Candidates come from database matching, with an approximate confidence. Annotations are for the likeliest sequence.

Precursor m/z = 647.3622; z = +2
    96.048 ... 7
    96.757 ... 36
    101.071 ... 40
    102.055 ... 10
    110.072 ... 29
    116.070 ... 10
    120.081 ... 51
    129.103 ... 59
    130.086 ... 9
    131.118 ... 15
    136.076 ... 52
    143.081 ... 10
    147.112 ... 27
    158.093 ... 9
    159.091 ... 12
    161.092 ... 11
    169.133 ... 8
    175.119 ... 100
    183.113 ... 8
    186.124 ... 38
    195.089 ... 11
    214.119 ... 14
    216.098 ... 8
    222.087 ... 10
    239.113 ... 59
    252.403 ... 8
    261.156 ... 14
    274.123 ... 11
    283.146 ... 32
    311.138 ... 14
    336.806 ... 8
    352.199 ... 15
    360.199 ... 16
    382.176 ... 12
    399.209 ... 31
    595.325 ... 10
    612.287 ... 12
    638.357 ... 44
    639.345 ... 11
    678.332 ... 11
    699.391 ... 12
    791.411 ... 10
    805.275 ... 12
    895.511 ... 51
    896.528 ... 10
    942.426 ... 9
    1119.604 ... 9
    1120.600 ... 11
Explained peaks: 175.119 (y1+); 699.391 (y5+); 895.511 (y7+); 399.209 (b3+); 595.325 (b5+); 1119.604 (b9+); 158.093 (y1-NH3+); 101.071 (a1+); 638.357 (prec-H2O++); 159.091 (imm W); 1120.600 (b9+ M+1)
Putative peptide: QNRPVPQWIR [fairly confident, 90%]
Formula: C58H92N20O14
Calculated monoisotopic mass: 1292.7102 Da
Precursor mass error: -0.3 ppm
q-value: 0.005
Precursor neutral mass: 1292.710 Da
Stretches of unproven order: Q1-R3, P4-V5, P6-I9

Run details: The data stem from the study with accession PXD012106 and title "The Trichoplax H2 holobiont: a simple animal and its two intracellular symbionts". Taxon: Trichoplax sp. H2. Recorded for this sample: material: whole animals. Enzyme used for proteolysis: trypsin. Measured on Q Exactive (HCD).